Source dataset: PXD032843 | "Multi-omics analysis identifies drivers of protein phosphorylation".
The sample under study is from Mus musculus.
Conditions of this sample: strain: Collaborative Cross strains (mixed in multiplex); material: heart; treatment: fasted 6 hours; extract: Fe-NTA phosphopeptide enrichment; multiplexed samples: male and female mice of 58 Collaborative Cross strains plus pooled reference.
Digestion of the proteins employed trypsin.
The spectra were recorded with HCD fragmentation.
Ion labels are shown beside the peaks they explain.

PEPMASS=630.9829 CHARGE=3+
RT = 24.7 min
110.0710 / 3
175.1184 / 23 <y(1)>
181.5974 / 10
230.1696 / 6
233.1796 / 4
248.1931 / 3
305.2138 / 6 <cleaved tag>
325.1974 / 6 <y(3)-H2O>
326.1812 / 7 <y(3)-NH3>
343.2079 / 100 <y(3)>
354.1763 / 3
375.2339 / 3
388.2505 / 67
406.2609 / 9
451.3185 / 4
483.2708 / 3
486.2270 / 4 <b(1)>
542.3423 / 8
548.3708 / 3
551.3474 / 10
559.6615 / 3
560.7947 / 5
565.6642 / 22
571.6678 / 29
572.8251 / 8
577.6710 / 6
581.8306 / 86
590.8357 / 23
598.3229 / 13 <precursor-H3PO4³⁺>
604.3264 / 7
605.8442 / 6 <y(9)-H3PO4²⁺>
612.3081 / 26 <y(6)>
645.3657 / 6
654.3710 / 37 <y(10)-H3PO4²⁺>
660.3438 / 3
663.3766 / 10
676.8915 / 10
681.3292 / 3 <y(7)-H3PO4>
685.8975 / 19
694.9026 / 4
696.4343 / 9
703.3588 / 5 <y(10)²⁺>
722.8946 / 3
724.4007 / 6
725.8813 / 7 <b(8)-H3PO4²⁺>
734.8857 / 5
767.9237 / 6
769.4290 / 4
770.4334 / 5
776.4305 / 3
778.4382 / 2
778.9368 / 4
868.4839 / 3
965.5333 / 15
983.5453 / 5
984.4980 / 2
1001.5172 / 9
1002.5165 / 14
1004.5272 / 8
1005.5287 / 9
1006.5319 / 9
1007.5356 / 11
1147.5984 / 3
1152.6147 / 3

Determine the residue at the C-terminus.
Arginine [R].

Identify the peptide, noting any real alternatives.
[TMTpro]-T[Phospho]PPK[TMTpro]S[Phospho]PGDPAR
Certainty: 99%

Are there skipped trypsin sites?
missed=1; after K4.

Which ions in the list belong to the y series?
y1, y3, y6 and y10.